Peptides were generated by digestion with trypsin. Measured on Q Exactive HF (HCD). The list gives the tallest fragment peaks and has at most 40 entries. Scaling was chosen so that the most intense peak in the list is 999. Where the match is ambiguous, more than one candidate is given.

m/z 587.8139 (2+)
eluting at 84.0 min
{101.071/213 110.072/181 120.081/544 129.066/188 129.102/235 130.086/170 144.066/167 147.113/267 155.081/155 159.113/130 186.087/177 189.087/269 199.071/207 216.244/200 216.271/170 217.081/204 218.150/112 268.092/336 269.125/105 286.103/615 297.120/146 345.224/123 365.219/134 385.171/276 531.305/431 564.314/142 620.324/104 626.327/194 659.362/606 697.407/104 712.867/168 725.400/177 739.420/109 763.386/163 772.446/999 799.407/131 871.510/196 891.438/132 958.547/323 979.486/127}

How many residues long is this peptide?
Its length is 10 residues.

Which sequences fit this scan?
DTSVLQWRVA
Match probability: 0.99
Competing matches: none found

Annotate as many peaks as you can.
345.22 y3 | 531.31 y4 | 659.36 y5 | 772.45 y6 | 871.51 y7 | 958.55 y8 | 217.08 b2 | 199.07 b2-H2O | 286.10 b3-H2O | 385.17 b4-H2O | 189.09 a2 | 101.07 Imm-Q

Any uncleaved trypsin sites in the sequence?
1 skipped, after R8.

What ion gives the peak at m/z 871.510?
Peak m/z 871.510 -> y7: the last 7 residues (VLQWRVA), charge 1+.

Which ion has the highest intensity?
m/z 772.446: y6, the last 6 residues (LQWRVA), charge 1+.

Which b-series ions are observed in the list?
b2.